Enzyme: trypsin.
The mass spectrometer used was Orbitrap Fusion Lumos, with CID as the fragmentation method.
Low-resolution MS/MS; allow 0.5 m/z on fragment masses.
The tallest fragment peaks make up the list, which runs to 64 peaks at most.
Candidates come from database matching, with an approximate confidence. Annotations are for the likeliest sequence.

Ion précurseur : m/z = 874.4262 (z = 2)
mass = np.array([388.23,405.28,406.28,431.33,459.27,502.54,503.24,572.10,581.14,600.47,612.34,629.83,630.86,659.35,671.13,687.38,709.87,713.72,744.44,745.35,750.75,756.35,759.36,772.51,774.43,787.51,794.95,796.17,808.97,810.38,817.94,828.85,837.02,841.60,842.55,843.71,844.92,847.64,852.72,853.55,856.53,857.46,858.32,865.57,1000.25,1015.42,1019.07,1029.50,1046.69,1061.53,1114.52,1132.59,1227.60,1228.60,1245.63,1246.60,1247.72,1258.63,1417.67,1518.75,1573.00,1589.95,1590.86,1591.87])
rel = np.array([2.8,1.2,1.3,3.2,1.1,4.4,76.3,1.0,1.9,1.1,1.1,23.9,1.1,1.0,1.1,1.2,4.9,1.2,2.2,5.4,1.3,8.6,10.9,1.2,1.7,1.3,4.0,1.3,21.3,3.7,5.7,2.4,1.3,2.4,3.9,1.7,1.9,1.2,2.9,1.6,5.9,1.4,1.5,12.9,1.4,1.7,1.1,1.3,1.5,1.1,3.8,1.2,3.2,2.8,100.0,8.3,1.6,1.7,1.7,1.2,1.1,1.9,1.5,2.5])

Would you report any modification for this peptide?
Yes: a TMT 6/10/11-plex tag on the N-terminus and carbamidomethylation on C11.

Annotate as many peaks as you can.
y11 at 1245.63 | b2 +(+229.16)-TG at 388.23 | b3 +D at 503.24 | b6 +PSG at 744.44 | b10++ at 629.83 | b12++ +C(+57.02)V at 759.36 | b13++ +V at 808.97 | y11-H2O at 1227.60 | parent-H2O++ at 865.57 | y11 isotope at 1246.60

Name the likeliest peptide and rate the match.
{"(+229.16)-TGDPSGERNDC(+57.02)VVL": "high, 99%"}

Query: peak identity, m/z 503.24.
The ion b3 accounts for m/z 503.24: the first 3 residues (TGD), charge 1+.

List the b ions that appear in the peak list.
b2, b3, b6, b10, b12 and b13.

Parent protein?
Macrophage mannose receptor 1 (Mrc1, D3ZD31), residues 1328 to 1341.

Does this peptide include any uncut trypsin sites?
1, C-terminal to R8.